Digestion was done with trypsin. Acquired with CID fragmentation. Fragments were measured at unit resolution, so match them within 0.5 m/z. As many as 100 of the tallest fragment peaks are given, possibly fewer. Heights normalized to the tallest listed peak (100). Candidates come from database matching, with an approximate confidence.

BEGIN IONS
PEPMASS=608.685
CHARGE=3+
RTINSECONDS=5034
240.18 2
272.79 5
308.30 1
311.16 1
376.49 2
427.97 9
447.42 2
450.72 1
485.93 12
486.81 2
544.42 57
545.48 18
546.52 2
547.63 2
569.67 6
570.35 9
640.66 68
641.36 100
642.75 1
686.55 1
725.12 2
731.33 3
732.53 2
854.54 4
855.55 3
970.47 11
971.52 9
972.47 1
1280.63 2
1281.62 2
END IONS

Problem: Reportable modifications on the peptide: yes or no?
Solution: Reportable modification: yes; a TMT 6/10/11-plex tag on the N-terminus and a TMT 6/10/11-plex tag on K15.

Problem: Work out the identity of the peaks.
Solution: 376.49 (y1+); 544.42 (y3+); 272.79 (y3++); 854.54 (y7+); 427.97 (y7++); 731.33 (b5+); 970.47 (b8+); 485.93 (b8++); 569.67 (b10++); 1280.63 (b12+); 640.66 (b12++); 545.48 (y3+ M+1); 732.53 (b5+ M+1); 971.52 (b8+ M+1); 1281.62 (b12+ M+1)

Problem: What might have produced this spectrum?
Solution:
- (tmt)-MAEVAPAAPAAAPAK(tmt): 0.99

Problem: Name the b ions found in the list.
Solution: b5, b8, b10 and b12.

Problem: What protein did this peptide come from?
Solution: Histone H1 (A0A671WNY4), residues 1 to 15.

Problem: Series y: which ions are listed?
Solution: y1, y3 and y7.

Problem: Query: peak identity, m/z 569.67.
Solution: The signal at m/z 569.67 is annotated b10++: the first 10 residues (MAEVAPAAPA), charge 2+.